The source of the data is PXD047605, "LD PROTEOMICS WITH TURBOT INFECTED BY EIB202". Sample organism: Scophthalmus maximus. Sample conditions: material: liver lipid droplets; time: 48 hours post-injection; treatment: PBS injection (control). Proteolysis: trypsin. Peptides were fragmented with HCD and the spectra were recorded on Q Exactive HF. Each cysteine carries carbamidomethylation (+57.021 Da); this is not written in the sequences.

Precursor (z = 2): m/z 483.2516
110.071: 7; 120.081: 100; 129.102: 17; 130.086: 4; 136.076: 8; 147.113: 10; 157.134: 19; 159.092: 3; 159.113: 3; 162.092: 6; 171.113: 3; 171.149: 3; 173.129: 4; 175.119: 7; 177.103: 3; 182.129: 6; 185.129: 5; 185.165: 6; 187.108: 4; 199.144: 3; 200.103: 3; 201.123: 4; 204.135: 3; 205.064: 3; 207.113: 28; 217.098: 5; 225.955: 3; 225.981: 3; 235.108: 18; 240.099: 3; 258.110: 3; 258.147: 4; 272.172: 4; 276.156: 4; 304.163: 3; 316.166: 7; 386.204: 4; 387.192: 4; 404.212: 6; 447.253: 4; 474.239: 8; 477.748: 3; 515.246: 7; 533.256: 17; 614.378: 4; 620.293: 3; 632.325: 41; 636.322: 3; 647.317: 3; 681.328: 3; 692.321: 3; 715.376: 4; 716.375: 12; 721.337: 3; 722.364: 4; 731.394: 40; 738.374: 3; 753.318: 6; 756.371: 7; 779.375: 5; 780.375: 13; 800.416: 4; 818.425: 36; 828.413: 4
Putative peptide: FSVVEQEK
Confidence in the match: 99%
Mods: none
Chemical formula: C43H68N10O15
Intensity explained: 66%
Bonds covered: 7 of 7
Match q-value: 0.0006
Order not shown by the fragments: none
Fragment assignments: [(120.08, "imm F"), (129.10, "y1-H2O"), (130.09, "y1-NH3"), (147.11, "y1"), (159.11, "internal SV-CO"), (171.15, "internal VV-CO"), (187.11, "internal SV"), (199.14, "internal VV"), (207.11, "a2"), (217.10, "b2-H2O"), (235.11, "b2"), (240.10, "internal EQ-H2O"), (258.11, "internal EQ"), (258.15, "y2-H2O"), (276.16, "y2"), (316.17, "b3-H2O"), (386.20, "y3-H2O"), (387.19, "y3-NH3"), (404.21, "y3"), (515.25, "y4-H2O"), (533.26, "y4"), (632.33, "y5"), (731.39, "y6"), (800.42, "y7-H2O"), (818.43, "y7")]